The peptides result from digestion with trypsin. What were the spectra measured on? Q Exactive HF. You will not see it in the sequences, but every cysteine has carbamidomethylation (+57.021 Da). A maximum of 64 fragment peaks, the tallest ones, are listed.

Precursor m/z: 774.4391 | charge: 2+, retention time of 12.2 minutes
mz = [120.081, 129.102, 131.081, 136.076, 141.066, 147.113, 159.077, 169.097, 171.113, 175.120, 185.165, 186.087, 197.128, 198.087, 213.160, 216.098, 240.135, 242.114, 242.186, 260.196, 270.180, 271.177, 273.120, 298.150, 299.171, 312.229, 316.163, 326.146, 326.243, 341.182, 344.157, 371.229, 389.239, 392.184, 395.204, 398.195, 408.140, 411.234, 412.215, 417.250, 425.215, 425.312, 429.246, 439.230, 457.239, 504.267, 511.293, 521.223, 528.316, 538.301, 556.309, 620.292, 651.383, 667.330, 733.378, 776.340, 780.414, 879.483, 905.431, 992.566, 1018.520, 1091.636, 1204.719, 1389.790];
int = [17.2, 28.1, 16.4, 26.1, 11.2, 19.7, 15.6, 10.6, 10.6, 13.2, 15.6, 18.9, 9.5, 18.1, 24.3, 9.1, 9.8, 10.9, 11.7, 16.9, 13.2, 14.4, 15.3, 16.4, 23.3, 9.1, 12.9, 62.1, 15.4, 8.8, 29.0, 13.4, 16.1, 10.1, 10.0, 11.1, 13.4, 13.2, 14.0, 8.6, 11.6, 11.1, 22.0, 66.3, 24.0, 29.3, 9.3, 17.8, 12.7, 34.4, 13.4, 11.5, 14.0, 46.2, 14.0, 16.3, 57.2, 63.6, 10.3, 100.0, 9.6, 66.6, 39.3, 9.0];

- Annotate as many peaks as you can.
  [(129.102, "y1-H2O"), (131.081, "a2"), (136.076, "Imm-Y"), (141.066, "b2-H2O"), (147.113, "y1"), (159.077, "b2"), (185.165, "internal LV-CO"), (186.087, "internal GGA"), (198.087, "b3-H2O"), (213.160, "internal LV"), (216.098, "b3"), (242.186, "y2-H2O"), (260.196, "y2"), (273.120, "b4"), (299.171, "internal GGAL"), (312.229, "internal VLV"), (316.163, "a5"), (326.146, "b5-H2O"), (326.243, "internal LVL"), (344.157, "b5"), (371.229, "y3-H2O"), (389.239, "y3"), (392.184, "internal LYD"), (408.140, "internal YDE"), (425.312, "internal LVLV"), (429.246, "a6"), (439.230, "b6-H2O"), (457.239, "b6"), (504.267, "y4"), (521.223, "internal LYDE"), (528.316, "a7"), (538.301, "b7-H2O"), (556.309, "b7"), (651.383, "b8-H2O"), (667.330, "y5"), (780.414, "y6"), (879.483, "y7"), (992.566, "y8"), (1091.636, "y9"), (1204.719, "y10"), (1389.790, "y13")]

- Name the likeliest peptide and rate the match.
  GTGGALVLVLYDEIK [firm]

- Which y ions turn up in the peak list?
  y1, y2, y3, y4, y5, y6, y7, y8, y9, y10 and y13.

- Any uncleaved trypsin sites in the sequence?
  It has none.